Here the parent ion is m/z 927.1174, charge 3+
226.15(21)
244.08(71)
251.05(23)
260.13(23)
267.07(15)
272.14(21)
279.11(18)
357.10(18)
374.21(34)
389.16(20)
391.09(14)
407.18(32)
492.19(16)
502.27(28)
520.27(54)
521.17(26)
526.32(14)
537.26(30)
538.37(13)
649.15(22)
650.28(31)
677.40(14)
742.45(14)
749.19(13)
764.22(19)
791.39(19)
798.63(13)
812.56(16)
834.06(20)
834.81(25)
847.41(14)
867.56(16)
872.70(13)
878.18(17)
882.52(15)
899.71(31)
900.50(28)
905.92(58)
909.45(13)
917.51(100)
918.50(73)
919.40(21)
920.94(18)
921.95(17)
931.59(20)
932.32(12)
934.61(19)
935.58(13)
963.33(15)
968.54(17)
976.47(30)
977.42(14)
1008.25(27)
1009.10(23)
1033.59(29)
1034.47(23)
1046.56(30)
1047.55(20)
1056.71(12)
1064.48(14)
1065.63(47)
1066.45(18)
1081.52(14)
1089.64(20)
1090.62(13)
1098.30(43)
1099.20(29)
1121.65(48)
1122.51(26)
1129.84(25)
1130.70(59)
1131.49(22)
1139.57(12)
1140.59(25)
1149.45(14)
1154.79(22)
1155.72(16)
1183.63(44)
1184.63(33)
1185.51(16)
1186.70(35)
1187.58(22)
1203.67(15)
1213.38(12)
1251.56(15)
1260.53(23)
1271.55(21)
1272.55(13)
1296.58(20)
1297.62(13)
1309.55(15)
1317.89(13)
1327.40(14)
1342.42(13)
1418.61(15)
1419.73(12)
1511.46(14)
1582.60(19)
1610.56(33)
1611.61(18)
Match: YDKIEDM[+15.9949]AMMTHLHEPAVLYNLK picked at isotope +1
ID confidence: strong, 90%
Runners-up: -
PTMs: oxidation on M7
Elemental formula: C123H192N30O37S3
Explained intensity: 37%
Precursor neutral mass: 2778.330 Da (M+1 peak)
Order taken from the database: Y1-D2, A8-L13, P16-V18, L22-K23
Peak identities:
251.05,a2
260.13,y2
279.11,b2
374.21,y3
389.16,b3-18
407.18,b3
502.27,b4-18
520.27,b4
537.26,y4
538.37,y4 iso1
649.15,y11^2 or b5
650.28,y5
798.63,b13^2
917.51,y8
918.50,y8 iso1
920.94,precursor-18^3
931.59,b15^2
934.61,y16^2
1008.25,y17^2
1046.56,y9
1047.55,y9 iso1
1065.63,y18^2
1121.65,b19^2
1183.63,y10
1184.63,y10 iso1
1186.70,y20^2
1260.53,b21^2

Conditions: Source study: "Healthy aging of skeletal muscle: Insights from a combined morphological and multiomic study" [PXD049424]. Species: Homo sapiens. Label-free proteomic profiling of healthy human skeletal muscle biopsies from two groups, to describe molecular differences in muscle under physiological conditions. The proteomes of the two groups were compared as part of a combined morphological, transcriptomic and proteomic study. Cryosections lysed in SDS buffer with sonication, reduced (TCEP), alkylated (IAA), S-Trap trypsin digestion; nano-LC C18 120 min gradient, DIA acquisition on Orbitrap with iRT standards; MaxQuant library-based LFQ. Digestion: trypsin. Instrument: Orbitrap Fusion Lumos (fragmentation by HCD). Fragment m/z values are accurate only to about 0.5.